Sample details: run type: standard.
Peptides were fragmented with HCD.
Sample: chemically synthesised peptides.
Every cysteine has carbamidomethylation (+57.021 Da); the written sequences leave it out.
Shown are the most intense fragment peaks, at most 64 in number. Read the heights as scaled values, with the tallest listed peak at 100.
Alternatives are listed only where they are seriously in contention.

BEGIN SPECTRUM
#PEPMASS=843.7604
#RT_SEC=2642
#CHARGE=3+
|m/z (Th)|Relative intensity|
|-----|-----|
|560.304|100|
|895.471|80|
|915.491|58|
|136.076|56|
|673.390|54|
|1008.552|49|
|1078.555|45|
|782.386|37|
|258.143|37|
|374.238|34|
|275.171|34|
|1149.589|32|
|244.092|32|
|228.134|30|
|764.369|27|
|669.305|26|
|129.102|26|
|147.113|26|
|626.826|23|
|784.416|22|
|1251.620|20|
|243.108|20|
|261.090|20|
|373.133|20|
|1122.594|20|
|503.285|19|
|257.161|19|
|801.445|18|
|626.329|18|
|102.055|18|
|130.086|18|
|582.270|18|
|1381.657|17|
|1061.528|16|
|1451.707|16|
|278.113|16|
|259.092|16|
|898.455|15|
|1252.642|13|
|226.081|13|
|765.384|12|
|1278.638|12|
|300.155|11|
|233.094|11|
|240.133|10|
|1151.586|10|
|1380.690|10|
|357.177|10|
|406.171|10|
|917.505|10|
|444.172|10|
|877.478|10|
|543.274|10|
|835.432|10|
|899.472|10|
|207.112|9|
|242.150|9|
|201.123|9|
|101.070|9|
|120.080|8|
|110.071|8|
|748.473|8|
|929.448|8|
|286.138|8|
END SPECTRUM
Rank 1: MELAHSLLLNEEAYNQLGEVQK
Estimated probability: 99%
Modifications: none
Calculated monoisotopic mass: 2528.2581 Da
Precursor neutral mass: 2528.259 Da
Fragment assignments:
* 147.113 = y1
* 275.171 = y2
* 374.238 = y3
* 503.285 = y4
* 560.304 = y5
* 673.390 = y6
* 801.445 = y7
* 915.491 = y8
* 1078.555 = y9
* 1149.589 = y10
* 1278.638 = y11
* 261.090 = b2
* 582.270 = b5
* 669.305 = b6
* 782.386 = b7
* 895.471 = b8
* 1008.552 = b9
* 1122.594 = b10
* 1251.620 = b11
* 626.329 = b11++
* 1380.690 = b12
* 1451.707 = b13
* 129.102 = y1-H2O
* 130.086 = y1-NH3
* 257.161 = y2-H2O
* 258.143 = y2-NH3
* 543.274 = y5-NH3
* 784.416 = y7-NH3
* 898.455 = y8-NH3
* 1061.528 = y9-NH3
* 764.369 = b7-H2O
* 233.094 = a2
* 201.123 = int(SL)
* 226.081 = int(NE-H2O)
* 228.134 = int(LN)
* 242.150 = int(QL)
* 243.108 = int(NQ)
* 244.092 = int(NE)
* 259.092 = int(EE)
* 278.113 = int(YN)
* 286.138 = int(GEV)
* 300.155 = int(LGE)
* 357.177 = int(LNE)
* 373.133 = int(NEE)
* 406.171 = int(YNQ)
* 444.172 = int(NEEA)
* 101.070 = immonium Q
* 102.055 = immonium E
* 110.071 = immonium H
* 136.076 = immonium Y
* 626.826 = b11++ isotope